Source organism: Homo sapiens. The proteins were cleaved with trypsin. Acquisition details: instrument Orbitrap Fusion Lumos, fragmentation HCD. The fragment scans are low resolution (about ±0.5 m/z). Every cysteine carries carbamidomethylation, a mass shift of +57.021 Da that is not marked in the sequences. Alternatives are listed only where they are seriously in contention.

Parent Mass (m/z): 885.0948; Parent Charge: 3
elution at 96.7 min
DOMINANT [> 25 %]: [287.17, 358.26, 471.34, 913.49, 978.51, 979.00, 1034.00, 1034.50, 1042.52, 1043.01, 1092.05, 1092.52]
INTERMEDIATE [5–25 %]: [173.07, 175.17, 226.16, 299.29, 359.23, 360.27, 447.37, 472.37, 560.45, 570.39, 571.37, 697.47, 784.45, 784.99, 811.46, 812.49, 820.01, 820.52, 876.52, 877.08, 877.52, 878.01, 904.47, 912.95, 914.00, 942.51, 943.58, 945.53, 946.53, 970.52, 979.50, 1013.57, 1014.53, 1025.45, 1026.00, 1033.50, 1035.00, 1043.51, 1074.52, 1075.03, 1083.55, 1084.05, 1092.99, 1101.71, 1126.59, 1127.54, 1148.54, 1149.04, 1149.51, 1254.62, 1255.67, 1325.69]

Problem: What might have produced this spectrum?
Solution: (carb)-ENALVQMADANQAQLAMNHLSGQR
Estimated probability: 90%

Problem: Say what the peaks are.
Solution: 173.07 (b1), 175.17 (y1), 287.17 (b2), 358.26 (b3), 359.23 (b3 iso1), 447.37 (y4), 471.34 (b4), 472.37 (b4 iso1), 560.45 (y5), 570.39 (b5), 571.37 (b5 iso1), 697.47 (y6), 784.45 (y14++), 811.46 (y7), 820.01 (y15++), 877.52 (y16++), 912.95 (y17++ or b17-H2O++), 942.51 (y8), 943.58 (y8 iso1), 978.51 (y18++), 1013.57 (y9), 1014.53 (y9 iso1), 1042.52 (y19++), 1092.52 (y20++), 1126.59 (y10), 1127.54 (y10 iso1), 1149.04 (y21++), 1254.62 (y11), 1255.67 (y11 iso1), 1325.69 (y12)

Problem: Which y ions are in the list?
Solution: y1, y4, y5, y6, y7, y8, y9, y10, y11, y12, y14, y15, y16, y18, y19, y20 and y21.